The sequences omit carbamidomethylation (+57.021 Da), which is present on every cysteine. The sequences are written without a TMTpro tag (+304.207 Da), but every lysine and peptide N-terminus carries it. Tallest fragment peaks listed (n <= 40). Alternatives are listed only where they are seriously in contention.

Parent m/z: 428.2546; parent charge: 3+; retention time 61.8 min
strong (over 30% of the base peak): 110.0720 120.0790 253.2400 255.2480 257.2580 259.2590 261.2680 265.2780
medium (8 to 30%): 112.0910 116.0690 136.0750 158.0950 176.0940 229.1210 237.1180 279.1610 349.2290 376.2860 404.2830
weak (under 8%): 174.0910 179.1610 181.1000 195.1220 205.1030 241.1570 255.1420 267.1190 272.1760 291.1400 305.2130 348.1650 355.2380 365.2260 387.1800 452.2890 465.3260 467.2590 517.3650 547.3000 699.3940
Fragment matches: 110.0720: immonium H | 404.2830: b1 | 158.0950: y1-NH3 | 376.2860: a1 | 305.2130: cleaved tag | 272.1760: y2 | 255.1420: y2-NH3 | 517.3650: b2
Likeliest peptide: VLHEVEPR
Assignment confidence: very likely, 85%
Other contenders: none in contention
Modifications: only the fixed ones | Theoretical neutral mass: 1281.7366 Da | Mass error: +4.2 ppm | Intensity explained: 16% | Bonds covered: 3 of 7 | Residues whose order the peaks leave open: H3-E6, P7-R8

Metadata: This one is from Cricetulus griseus. The sample: run type: fraction series; strain: CHO-K1 GS; material: cells; extract: tryptic peptides, high pH reversed-phase fraction; fraction: fraction 2. The enzyme used for digestion was trypsin. The instrument was timsTOF Pro.